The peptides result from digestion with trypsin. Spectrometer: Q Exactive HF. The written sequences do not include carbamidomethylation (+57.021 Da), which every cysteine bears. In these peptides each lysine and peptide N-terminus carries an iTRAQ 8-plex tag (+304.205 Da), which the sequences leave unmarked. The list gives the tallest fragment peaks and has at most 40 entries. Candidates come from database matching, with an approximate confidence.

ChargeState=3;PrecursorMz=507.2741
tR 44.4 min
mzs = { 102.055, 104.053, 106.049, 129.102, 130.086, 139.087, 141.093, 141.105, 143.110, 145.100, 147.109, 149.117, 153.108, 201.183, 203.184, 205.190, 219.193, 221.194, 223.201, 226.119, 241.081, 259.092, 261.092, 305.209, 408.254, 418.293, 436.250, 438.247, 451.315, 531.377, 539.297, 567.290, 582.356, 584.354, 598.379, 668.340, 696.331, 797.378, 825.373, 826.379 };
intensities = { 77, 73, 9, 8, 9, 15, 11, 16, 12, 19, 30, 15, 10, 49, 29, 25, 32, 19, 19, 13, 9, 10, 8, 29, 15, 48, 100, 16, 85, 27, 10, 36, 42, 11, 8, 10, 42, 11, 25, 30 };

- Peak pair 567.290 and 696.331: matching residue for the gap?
  The spacing of 129.041 matches glutamate (E), whose residue mass is 129.043.

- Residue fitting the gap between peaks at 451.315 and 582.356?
  Spacing 131.041 -> methionine (M), residue mass 131.040.

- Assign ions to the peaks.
  imm E = 102.055; imm M = 104.053; internal EE-H2O = 241.081; internal EE = 259.092; whole tag = 305.209; a1 = 408.254; b1 = 436.250; y1 = 451.315; a2 = 539.297; b2 = 567.290; y2 = 582.356; a3 = 668.340; b3 = 696.331; a4 = 797.378; b4 = 825.373

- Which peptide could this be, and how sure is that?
  MMEEIMK 99%

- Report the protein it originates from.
  Fibrinogen gamma chain (A0A8C2XWS3), residues 134 to 140 (other genes whose proteins hold it: 1).